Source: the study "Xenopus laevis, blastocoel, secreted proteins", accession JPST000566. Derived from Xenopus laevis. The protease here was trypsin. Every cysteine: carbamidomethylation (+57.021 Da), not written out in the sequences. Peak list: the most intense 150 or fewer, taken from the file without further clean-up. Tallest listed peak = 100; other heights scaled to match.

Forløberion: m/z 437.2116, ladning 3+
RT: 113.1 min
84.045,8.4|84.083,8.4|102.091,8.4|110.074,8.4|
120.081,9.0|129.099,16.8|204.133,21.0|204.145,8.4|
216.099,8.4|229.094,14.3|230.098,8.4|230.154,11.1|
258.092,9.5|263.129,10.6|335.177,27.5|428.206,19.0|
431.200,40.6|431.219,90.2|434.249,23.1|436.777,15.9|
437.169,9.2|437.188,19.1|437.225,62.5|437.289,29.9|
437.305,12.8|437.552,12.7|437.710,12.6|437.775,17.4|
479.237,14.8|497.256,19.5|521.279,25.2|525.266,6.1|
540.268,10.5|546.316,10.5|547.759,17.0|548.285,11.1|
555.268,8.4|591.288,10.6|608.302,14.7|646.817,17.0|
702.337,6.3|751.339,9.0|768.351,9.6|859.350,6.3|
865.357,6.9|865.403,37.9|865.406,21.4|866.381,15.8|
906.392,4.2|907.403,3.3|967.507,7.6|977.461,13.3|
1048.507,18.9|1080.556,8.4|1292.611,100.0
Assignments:
prec-H2O+++ 431.200
y8+ 865.403
y3+ 335.177
y5+ 521.279
y4+ 434.249
y2+ 204.133
y9++ 497.256
b4-NH3+ 428.206
y10++ 547.759
b9-H2O++ 479.237
y6+ 608.302
internal TK 230.154
b5-NH3++ 263.129
y11++ 591.288
y7+ 768.351
internal PC 258.092
y7-NH3+ 751.339
imm Q-NH3 84.045
imm K-NH3 84.083
b2+ 216.099
internal PC-CO 230.098
b6+ 702.337
b8-NH3+ 859.350
b5-NH3+ 525.266
Proposed peptide: QSTKPCSSVMGK
Estimated probability: 90%
Alternative assignments: none in contention
Elemental formula: C52H92N16O19S2
Precursor mass error: -2.8 ppm
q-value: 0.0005
Measured neutral mass: 1308.613 Da
Order taken from the database: G11-K12